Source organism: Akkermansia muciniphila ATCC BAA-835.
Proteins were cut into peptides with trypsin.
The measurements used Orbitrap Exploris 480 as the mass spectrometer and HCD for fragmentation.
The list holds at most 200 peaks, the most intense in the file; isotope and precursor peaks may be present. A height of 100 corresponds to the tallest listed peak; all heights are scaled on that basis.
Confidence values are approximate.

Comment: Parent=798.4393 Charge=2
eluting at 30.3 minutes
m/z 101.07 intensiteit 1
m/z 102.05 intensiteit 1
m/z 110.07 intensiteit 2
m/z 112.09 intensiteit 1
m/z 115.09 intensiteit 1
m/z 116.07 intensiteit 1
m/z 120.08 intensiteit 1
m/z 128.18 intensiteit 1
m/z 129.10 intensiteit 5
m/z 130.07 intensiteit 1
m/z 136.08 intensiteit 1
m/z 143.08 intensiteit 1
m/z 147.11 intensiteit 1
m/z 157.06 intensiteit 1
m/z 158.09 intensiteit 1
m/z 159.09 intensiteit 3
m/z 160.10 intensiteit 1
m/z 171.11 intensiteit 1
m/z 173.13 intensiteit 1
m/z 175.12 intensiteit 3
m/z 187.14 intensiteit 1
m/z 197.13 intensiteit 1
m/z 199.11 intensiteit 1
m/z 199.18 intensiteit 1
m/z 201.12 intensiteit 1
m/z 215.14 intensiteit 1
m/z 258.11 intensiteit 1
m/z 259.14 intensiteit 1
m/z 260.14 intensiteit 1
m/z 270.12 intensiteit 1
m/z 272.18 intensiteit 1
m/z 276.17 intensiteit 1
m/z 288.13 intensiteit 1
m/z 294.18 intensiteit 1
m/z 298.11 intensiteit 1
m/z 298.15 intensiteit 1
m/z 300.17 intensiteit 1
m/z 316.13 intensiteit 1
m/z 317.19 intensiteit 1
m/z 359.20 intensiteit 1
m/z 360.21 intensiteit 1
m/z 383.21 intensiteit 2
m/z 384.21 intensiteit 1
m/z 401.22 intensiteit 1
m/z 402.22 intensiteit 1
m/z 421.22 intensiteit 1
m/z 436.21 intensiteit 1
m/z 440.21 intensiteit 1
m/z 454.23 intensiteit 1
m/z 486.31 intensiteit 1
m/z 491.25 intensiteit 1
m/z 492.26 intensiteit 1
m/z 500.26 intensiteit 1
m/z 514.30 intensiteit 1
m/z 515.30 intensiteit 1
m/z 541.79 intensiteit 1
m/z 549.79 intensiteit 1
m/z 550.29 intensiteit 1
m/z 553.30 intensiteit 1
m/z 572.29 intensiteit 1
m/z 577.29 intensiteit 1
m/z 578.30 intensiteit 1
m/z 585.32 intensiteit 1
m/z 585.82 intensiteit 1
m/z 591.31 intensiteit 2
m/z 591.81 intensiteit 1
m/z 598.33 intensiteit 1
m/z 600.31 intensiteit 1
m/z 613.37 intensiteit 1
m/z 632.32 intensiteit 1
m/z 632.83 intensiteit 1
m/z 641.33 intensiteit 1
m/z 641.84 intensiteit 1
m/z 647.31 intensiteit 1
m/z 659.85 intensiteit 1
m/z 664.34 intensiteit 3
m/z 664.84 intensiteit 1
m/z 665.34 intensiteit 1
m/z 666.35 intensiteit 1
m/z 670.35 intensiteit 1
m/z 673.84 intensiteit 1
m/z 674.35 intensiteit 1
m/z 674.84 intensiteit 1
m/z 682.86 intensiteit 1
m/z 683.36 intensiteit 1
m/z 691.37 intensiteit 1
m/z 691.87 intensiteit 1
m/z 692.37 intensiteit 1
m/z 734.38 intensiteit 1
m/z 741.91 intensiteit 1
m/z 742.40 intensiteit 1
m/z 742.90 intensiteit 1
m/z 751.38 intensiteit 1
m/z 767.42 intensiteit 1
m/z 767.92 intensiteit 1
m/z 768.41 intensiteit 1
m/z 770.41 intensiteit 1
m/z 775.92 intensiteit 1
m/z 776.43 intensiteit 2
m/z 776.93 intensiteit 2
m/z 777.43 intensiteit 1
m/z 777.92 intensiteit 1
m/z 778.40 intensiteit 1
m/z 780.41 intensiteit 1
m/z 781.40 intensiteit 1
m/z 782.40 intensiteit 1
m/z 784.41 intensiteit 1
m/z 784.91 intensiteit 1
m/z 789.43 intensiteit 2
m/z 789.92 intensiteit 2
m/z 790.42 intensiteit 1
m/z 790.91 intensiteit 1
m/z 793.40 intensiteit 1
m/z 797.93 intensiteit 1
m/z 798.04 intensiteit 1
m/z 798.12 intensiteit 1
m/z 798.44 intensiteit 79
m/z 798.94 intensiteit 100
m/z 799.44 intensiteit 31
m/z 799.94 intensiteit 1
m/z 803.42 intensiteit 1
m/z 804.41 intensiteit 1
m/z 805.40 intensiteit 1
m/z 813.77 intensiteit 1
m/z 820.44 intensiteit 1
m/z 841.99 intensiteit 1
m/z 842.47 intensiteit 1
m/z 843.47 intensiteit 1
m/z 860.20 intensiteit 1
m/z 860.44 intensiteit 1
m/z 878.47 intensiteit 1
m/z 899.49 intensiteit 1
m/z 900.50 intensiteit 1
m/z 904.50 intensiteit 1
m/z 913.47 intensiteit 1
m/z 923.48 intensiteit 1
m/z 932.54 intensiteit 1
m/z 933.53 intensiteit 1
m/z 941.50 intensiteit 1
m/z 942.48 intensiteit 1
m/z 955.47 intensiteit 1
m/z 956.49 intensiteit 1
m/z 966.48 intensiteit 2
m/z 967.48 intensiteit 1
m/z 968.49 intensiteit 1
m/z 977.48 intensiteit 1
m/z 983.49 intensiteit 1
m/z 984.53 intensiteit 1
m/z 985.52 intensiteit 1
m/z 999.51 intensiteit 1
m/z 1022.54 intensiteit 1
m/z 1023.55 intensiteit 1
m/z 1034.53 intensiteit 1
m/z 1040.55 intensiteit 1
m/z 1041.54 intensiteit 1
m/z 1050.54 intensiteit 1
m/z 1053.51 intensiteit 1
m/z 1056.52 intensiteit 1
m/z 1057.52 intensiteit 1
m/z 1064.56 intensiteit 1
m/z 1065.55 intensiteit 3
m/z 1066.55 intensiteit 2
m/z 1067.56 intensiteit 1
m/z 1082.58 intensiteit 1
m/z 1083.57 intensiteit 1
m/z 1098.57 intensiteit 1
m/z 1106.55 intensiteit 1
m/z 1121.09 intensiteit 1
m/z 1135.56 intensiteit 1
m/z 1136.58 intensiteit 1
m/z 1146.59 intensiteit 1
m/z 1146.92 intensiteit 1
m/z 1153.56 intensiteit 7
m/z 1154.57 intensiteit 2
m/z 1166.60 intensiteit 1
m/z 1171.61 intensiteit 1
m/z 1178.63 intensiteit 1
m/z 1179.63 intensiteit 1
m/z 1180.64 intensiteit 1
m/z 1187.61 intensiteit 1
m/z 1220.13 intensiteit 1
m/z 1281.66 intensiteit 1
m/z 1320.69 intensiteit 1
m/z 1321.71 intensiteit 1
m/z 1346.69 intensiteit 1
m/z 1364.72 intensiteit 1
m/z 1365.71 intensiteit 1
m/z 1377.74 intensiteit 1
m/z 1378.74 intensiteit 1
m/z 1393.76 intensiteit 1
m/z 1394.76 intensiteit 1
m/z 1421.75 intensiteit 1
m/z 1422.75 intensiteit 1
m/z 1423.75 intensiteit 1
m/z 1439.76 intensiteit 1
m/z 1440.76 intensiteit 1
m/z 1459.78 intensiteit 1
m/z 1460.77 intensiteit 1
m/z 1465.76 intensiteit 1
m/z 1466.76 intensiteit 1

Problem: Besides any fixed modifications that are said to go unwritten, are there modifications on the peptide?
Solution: None.

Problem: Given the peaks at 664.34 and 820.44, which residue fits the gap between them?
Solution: That is a gap of 156.10, so it matches arginine (R) (residue mass 156.10).

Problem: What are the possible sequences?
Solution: ITWIVYRPGYATR
How sure: 0.99
Competing matches: none found

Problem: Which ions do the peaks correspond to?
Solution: 175.12 = y1 +R | 276.17 = y2 +T | 664.34 = y6 | 820.44 = y7 +R | 983.49 = y8 +Y | 1082.58 = y9 +V | 541.79 = y9++ | 598.33 = y10++ +I | 691.37 = y11++ +W | 741.91 = y12++ +T | 215.14 = b2 +IT | 401.22 = b3 +W | 514.30 = b4 +I | 613.37 = b5 +V | 776.43 = b6 +Y | 932.54 = b7 +R | 515.30 = b8++ +P | 1421.75 = b12 | 158.09 = y1-NH3 | 259.14 = y2-NH3 | 492.26 = y4-H2O | 647.31 = y6-NH3 | 803.42 = y7-NH3 | 966.48 = y8-NH3 | 1064.56 = y9-H2O | 1065.55 = y9-NH3 | 1178.63 = y10-NH3 | 1364.72 = y11-NH3 | 682.86 = y11-NH3++ | 1465.76 = y12-NH3 | 197.13 = b2-H2O | 383.21 = b3-H2O | 187.14 = a2 | 486.31 = a4 | 1393.76 = a12 | 789.43 = precursor-H2O++ | 789.92 = precursor-NH3++ | 798.44 = precursor++ | 260.14 = TW-CO internal | 270.12 = TW-H2O internal | 272.18 = WI-CO internal | 288.13 = TW internal | 300.17 = WI internal | 112.09 = imm. R-NH3 | 136.08 = imm. Y | 159.09 = imm. W | 160.10 = imm. W iso1 | 384.21 = b3-H2O iso1 | 402.22 = b3 iso1 | 665.34 = y6 iso1 | 666.35 = y6 iso2 | 691.87 = y11++ iso1 | 742.40 = y12++ iso1 | 742.90 = y12++ iso2 | 777.43 = b6 iso1 | 790.42 = precursor-NH3++ iso1 | 798.94 = precursor++ iso1 | 799.44 = precursor++ iso2 | 799.94 = precursor++ iso3 | 933.53 = b7 iso1 | 967.48 = y8-NH3 iso1 | 1066.55 = y9-NH3 iso1 | 1067.56 = y9-NH3 iso2 | 1179.63 = y10-NH3 iso1 | 1180.64 = y10-NH3 iso2 | 1394.76 = a12 iso1 | 1422.75 = b12 iso1 | 1423.75 = b12 iso2 | 1466.76 = y12-NH3 iso1

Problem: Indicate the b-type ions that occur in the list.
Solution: b2, b3, b4, b5, b6, b7, b8 and b12.

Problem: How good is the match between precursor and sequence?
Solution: The deviation from the calculated m/z of 798.4383 is +1.3 ppm.